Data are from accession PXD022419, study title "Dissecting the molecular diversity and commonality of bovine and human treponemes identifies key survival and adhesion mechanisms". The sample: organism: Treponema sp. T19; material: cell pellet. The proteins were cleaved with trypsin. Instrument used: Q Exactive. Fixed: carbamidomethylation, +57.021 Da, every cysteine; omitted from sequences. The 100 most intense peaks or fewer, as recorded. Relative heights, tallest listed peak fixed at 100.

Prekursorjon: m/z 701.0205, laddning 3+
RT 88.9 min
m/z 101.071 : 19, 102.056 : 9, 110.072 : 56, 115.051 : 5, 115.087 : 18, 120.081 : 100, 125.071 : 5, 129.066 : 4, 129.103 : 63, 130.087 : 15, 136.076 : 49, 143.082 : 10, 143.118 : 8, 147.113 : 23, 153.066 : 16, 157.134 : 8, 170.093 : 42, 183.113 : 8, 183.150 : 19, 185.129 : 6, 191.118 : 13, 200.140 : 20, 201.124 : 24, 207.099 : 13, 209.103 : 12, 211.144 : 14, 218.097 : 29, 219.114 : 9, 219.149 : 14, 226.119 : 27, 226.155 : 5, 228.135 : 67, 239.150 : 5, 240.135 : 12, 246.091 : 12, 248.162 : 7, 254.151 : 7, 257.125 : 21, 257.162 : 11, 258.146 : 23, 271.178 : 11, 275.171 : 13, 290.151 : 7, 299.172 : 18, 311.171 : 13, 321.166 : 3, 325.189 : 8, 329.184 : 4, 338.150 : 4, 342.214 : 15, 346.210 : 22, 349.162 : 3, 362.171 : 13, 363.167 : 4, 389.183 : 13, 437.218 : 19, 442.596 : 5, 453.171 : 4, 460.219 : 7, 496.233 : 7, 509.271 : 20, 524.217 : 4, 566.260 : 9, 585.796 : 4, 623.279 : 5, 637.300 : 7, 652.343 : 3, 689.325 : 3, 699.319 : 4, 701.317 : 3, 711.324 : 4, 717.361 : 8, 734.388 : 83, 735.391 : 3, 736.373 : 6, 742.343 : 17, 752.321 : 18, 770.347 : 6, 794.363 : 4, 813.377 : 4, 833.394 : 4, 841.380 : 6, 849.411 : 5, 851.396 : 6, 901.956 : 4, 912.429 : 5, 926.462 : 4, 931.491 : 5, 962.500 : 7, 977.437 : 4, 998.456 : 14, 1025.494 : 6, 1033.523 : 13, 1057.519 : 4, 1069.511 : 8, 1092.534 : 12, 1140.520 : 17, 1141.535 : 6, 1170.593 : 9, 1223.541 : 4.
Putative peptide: GGIAAFVDAEHALDPQYAQK (very strong)
PTMs: none
Chemical formula: C94H141N25O30
Precursor mass error: +5.7 ppm
Explained intensity: 62%
Backbone bonds with an ion: 12 of 19
Observed mass: 2100.040 Da
Assigned peaks: 101.071 immonium Q; 102.056 immonium E; 110.072 immonium H; 115.051 b(2); 115.087 AA-CO internal; 120.081 immonium F; 129.103 y(1)-H2O; 130.087 y(1)-NH3; 136.076 immonium Y; 143.082 AA internal; 147.113 y(1); 157.134 IA-CO internal; 185.129 IA internal; 191.118 AF-CO internal; 200.140 a(3); 209.103 HA internal; 219.114 AF internal; 226.119 PQ internal; 228.135 b(3); 257.162 y(2)-H2O; 258.146 y(2)-NH3; 271.178 a(4); 275.171 y(2); 290.151 AAF internal; 299.172 b(4); 329.184 y(3)-NH3; 346.210 y(3); 362.171 FVD internal; 363.167 QYA internal; 389.183 PQY internal; 437.218 HALD internal; 453.171 DAEH internal; 460.219 PQYA internal; 509.271 y(4); 585.796 y(10)^2; 717.361 y(6)-NH3; 734.388 y(6); 735.391 y(6) M+1; 849.411 y(7); 901.956 y(16)^2; 962.500 y(8); 1033.523 y(9); 1170.593 y(10)